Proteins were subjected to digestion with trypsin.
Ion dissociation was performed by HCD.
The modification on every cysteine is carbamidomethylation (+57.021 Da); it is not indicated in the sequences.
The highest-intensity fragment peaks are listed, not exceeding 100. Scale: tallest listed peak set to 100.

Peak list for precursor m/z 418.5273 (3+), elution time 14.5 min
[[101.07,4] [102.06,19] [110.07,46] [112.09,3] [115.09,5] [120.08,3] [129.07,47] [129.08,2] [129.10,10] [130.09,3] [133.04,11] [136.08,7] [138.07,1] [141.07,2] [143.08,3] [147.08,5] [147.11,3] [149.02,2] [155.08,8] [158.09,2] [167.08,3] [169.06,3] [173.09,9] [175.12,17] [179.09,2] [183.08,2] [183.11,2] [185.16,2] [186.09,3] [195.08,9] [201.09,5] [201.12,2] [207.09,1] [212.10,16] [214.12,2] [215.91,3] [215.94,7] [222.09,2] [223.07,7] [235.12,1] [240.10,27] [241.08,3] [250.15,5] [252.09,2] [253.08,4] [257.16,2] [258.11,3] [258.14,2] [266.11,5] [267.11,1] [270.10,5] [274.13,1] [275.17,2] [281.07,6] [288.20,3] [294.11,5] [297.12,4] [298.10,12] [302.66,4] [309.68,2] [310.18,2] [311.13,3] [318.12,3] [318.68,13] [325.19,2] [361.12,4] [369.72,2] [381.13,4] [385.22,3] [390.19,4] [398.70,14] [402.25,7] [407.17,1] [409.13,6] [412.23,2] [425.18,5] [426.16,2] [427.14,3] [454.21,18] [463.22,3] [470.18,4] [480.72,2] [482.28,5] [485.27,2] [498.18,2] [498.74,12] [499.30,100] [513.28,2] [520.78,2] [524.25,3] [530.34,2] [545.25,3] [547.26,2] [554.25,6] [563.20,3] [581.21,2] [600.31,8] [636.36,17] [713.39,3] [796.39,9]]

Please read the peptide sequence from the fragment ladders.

Since the precursor at m/z 418.5273 has charge 3+, its neutral mass is 1252.560 Da.

Starting from water plus a proton (19.018), the y series reads from the C-terminus:
y1 175.12: +156.10 = R
y2 288.20: +113.08 = L/I
y3 402.25: +114.05 = N
y4 499.30: +97.05 = P
y5 636.36: +137.06 = H
y6 796.39: +160.03 = C(+57.02)
How far from the last y ion to MH+? 457.18 = an unread stretch

That gives [gap 457.18]CHPNLR; these steps do not settle the rest. Mass does not tell L from I, so L stands for either.

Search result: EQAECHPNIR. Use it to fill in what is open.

Gap 457.18 -> EQAE (457.181)
Whole peptide: calculated 1252.562 Da, measured 1252.560.

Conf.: 99%
Ions assigned: 101.07 is immonium Q, 102.06 is a1+, 110.07 is immonium H, 112.09 is immonium R-NH3, 133.04 is immonium C(cam), 158.09 is y1-NH3+, 173.09 is internal AE-CO, 175.12 is y1+, 183.08 is internal AE-H2O, 201.09 is internal AE, 212.10 is internal PN, 240.10 is b2-H2O+, 241.08 is b2-NH3+, 250.15 is y4++, 258.11 is b2+, 270.10 is internal CH-CO, 288.20 is y2+, 298.10 is internal CH, 311.13 is b3-H2O+, 318.68 is y5++, 325.19 is internal PNI, 361.12 is internal AEC, 385.22 is y3-NH3+, 390.19 is y6-NH3++, 398.70 is y6++, 402.25 is y3+, 409.13 is internal ECH-H2O, 427.14 is internal ECH, 454.21 is y7-H2O++, 463.22 is y7++, 498.18 is internal AECH, 498.74 is y8++, 499.30 is y4+, 554.25 is y9-NH3++, 636.36 is y5+, 796.39 is y6+